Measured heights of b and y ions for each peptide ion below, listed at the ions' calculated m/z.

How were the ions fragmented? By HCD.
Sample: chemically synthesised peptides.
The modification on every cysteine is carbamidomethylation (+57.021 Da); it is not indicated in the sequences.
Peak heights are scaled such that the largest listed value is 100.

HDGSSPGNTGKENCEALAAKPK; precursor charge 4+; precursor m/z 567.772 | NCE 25
[
244.166; 18% [y2]
253.093; 6% [b2]
257.671; 13% [y5(2+)]
314.213; 25% [y6(2+)]
319.630; 4% [b7(2+)]
349.732; 12% [y7(2+)]
372.261; 7% [y3]
376.652; 5% [b8(2+)]
427.175; 17% [b9(2+)]
443.298; 41% [y4]
481.197; 6% [b14(3+)]
484.179; 26% [b5]
514.335; 100% [y5]
524.211; 19% [b15(3+)]
547.890; 19% [b16(3+)]
595.637; 15% [y17(3+)]
615.811; 5% [y11(2+)]
627.419; 64% [y6]
638.253; 6% [b7]
641.276; 11% [b13(2+)]
698.456; 37% [y7]
708.369; 17% [y13(2+)]
711.008; 7% [y21(3+)]
721.292; 16% [b14(2+)]
752.296; 5% [b8]
758.893; 12% [y14(2+)]
785.813; 34% [b15(2+)]
815.914; 8% [y15(2+)]
821.332; 55% [b16(2+)]
877.874; 6% [b17(2+)]
]

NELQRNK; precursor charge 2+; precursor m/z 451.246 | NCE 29
[
147.113; 13% [y1]
244.093; 57% [b2]
261.156; 3% [y2]
273.161; 2% [y4(2+)]
329.703; 22% [y5(2+)]
357.177; 9% [b3]
394.225; 27% [y6(2+)]
417.257; 12% [y3]
545.315; 57% [y4]
658.399; 100% [y5]
755.379; 9% [b6]
787.442; 12% [y6]
]

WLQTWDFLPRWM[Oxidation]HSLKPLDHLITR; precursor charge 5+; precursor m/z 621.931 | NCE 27
[
175.119; 7% [y1]
300.171; 48% [b2]
320.200; 17% [y5(2+)]
389.251; 17% [y3]
428.229; 11% [b3]
477.281; 6% [y12(3+)]
482.782; 28% [y8(2+)]
502.335; 16% [y4]
529.277; 5% [b4]
546.830; 6% [y9(2+)]
603.372; 5% [y10(2+)]
639.394; 12% [y5]
646.888; 10% [y11(2+)]
672.703; 100% [y16(3+)]
710.398; 28% [y17(3+)]
715.417; 5% [y12(2+)]
754.421; 10% [y6]
759.421; 39% [y18(3+)]
797.763; 64% [y19(3+)]
859.790; 42% [y20(3+)]
893.472; 31% [y21(3+)]
964.557; 21% [y8]
]

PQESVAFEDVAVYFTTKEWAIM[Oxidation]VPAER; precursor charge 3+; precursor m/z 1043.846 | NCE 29
[
175.119; 13% [y1]
226.119; 100% [b2]
355.161; 90% [b3]
442.193; 38% [b4]
472.251; 50% [y4]
541.262; 19% [b5]
571.320; 15% [y5]
612.299; 22% [b6]
673.350; 7% [y11(2+)]
718.355; 25% [y6]
723.874; 8% [y12(2+)]
759.367; 8% [b7]
774.398; 10% [y13(2+)]
831.439; 19% [y7]
847.932; 9% [y14(2+)]
888.410; 9% [b8]
902.476; 24% [y8]
929.464; 18% [y15(2+)]
978.998; 9% [y16(2+)]
1003.437; 14% [b9]
1014.517; 19% [y17(2+)]
1021.491; 11% [b18(2+)]
1064.051; 13% [y18(2+)]
1088.556; 30% [y9]
1102.505; 6% [b10]
1121.564; 16% [y19(2+)]
1173.542; 10% [b11]
1186.086; 22% [y20(2+)]
1217.598; 35% [y10]
1259.620; 43% [y21(2+)]
1272.611; 12% [b12]
1295.138; 82% [y22(2+)]
1344.672; 20% [y23(2+)]
1345.693; 18% [y11]
1388.189; 28% [y24(2+)]
1446.741; 11% [y12]
1452.710; 47% [y25(2+)]
1516.739; 7% [y26(2+)]
1547.789; 12% [y13]
1694.857; 7% [y14]
1857.920; 9% [y15]
]

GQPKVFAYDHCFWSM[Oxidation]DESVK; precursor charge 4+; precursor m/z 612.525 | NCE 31
[
147.113; 53% [y1]
186.087; 100% [b2]
246.181; 19% [y2]
333.213; 40% [y3]
406.179; 16% [y7(2+)]
462.256; 41% [y4]
510.303; 19% [b5]
572.283; 14% [b10(2+)]
577.283; 72% [y5]
652.298; 36% [b11(2+)]
721.297; 7% [y11(2+)]
724.318; 53% [y6]
725.832; 29% [b12(2+)]
754.671; 17% [y18(3+)]
811.350; 76% [y7]
895.861; 22% [y14(2+)]
969.395; 17% [y15(2+)]
997.430; 25% [y8]
1006.499; 7% [b9]
1018.930; 25% [y16(2+)]
]

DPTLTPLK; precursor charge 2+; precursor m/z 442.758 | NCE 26
[
147.113; 23% [y1]
213.087; 40% [b2]
260.197; 5% [y2]
286.194; 1% [y5(2+)]
314.135; 30% [b3]
336.718; 8% [y6(2+)]
357.250; 78% [y3]
385.245; 100% [y7(2+)]
427.219; 7% [b4]
458.297; 69% [y4]
528.266; 9% [b5]
571.381; 42% [y5]
625.319; 1% [b6]
672.429; 84% [y6]
738.403; 2% [b7]
769.482; 3% [y7]
]

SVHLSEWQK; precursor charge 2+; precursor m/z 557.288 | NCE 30
[
147.113; 11% [y1]
187.108; 3% [b2]
275.171; 5% [y2]
324.167; 32% [b3]
420.206; 2% [b7(2+)]
437.251; 9% [b4]
461.251; 7% [y3]
464.238; 100% [y7(2+)]
484.235; 1% [b8(2+)]
513.772; 4% [y8(2+)]
524.283; 3% [b5]
590.293; 3% [y4]
653.325; 10% [b6]
677.325; 31% [y5]
790.409; 35% [y6]
839.405; 6% [b7]
927.468; 16% [y7]
967.463; 4% [b8]
]